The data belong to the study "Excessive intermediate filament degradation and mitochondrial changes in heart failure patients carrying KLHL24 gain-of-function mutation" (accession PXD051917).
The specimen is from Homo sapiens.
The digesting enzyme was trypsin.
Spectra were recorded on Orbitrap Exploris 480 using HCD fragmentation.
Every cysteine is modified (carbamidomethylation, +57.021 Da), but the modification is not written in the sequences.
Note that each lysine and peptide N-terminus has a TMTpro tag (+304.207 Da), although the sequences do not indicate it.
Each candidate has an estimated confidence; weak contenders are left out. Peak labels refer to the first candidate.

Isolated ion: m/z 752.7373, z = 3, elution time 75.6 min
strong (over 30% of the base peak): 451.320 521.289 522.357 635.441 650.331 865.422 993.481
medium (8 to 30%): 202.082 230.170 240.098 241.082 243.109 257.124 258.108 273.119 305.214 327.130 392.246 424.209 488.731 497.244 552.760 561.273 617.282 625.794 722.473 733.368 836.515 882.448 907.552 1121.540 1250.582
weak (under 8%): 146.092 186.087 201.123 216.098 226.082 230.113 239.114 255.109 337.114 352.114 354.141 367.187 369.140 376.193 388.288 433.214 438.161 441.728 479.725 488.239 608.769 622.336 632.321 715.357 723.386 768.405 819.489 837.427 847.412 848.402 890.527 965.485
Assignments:
| m/z | ion |
|---|---|
| 186.087 | AN internal |
| 201.123 | SL internal |
| 202.082 | NS internal |
| 216.098 | TN internal |
| 230.113 | QE-CO internal |
| 240.098 | QE-H2O internal |
| 243.109 | NQ internal |
| 255.109 | ANS-H2O internal |
| 257.124 | QQ internal |
| 258.108 | QE internal |
| 273.119 | ANS internal |
| 305.214 | tag ion |
| 392.246 | b1 |
| 451.320 | y1 |
| 521.289 | b2 |
| 522.357 | y2 |
| 622.336 | a3 |
| 632.321 | b3-H2O |
| 635.441 | y3 |
| 650.331 | b3 |
| 722.473 | y4 |
| 733.368 | b4-H2O |
| 819.489 | y5-NH3 |
| 836.515 | y5 |
| 837.427 | a5 |
| 847.412 | b5-H2O |
| 848.402 | b5-NH3 |
| 865.422 | b5 |
| 890.527 | y6-NH3 |
| 907.552 | y6 |
| 965.485 | a6 |
| 993.481 | b6 |
| 1121.540 | b7 |
| 1250.582 | b8 |
Match: SEETNQQEVANSLAK 99%
Modified residues: only the fixed ones
Formula: C82[13C]14H160N22[15N]4O35
Mass error: +0.5 ppm
Explained intensity: 71%
Cleavages seen: 13 of 14
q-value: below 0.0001
Taxon: Homo sapiens
Order not fixed by the main ion series: T4-N5